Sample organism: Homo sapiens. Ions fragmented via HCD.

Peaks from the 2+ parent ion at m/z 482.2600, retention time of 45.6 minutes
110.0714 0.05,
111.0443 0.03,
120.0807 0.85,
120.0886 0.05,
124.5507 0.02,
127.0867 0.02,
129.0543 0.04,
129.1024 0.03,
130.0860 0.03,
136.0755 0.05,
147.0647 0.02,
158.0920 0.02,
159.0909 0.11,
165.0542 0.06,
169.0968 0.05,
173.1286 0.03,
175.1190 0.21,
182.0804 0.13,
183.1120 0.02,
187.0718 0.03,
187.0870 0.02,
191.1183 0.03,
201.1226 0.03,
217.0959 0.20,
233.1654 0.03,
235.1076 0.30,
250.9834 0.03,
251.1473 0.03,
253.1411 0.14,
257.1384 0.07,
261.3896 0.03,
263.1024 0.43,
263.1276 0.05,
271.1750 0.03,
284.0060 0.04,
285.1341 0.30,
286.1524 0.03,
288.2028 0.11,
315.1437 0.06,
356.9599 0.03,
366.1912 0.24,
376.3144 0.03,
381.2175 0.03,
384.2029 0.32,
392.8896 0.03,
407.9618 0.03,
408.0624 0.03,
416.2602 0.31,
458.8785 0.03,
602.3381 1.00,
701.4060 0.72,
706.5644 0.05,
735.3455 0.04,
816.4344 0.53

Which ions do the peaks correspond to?
y1 +R at 175.1190; y2 +L at 288.2028; y3 +Q at 416.2602; y4 +W at 602.3381; y5 +V at 701.4060; y6 +D at 816.4344; b2 +FD at 263.1024; y1-NH3 at 158.0920; y2-NH3 at 271.1750; a2 at 235.1076; int VW at 286.1524; int WQ at 315.1437; imm. F at 120.0807; imm. W at 159.0909

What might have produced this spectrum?
FDVWQLR - good, 90%

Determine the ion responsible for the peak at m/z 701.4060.
m/z 701.4060 is identified as y5, representing the last 5 residues (VWQLR), charge 1+.

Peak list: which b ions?
b2.